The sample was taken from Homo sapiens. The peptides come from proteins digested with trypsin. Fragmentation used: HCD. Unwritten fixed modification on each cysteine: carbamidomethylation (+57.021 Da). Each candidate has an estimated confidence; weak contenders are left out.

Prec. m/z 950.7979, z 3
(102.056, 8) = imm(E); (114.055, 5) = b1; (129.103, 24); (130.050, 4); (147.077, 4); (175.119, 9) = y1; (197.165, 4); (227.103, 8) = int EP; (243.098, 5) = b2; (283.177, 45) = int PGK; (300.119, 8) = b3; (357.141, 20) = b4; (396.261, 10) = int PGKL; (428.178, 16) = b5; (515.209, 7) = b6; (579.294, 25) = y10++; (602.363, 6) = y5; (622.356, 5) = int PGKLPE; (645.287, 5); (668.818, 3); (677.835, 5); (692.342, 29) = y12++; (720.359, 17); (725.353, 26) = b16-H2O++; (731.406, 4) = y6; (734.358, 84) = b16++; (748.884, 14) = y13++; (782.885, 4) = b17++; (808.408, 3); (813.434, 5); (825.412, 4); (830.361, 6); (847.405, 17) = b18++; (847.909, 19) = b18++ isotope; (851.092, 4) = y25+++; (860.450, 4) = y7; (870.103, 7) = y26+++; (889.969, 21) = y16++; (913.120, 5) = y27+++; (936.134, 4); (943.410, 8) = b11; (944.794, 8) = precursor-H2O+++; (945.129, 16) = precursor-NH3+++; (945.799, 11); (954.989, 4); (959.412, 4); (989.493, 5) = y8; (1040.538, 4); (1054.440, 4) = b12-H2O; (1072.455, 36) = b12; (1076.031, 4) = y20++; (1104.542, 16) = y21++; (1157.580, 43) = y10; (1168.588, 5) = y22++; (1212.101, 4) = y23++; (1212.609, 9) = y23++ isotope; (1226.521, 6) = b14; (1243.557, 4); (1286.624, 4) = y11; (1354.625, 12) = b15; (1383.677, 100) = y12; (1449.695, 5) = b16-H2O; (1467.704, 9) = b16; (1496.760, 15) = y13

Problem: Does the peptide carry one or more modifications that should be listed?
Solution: Yes. The peptide carries the following: acetylation on the N-terminus.

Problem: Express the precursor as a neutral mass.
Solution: The calculation (m/z − 1.00728) × 3 returns 2849.372 Da.

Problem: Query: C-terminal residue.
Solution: Arginine (R).

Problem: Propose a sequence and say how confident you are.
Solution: [+42.0106]-AEGGASKGGGEEPGKLPEPAEEESQVLR [very strong]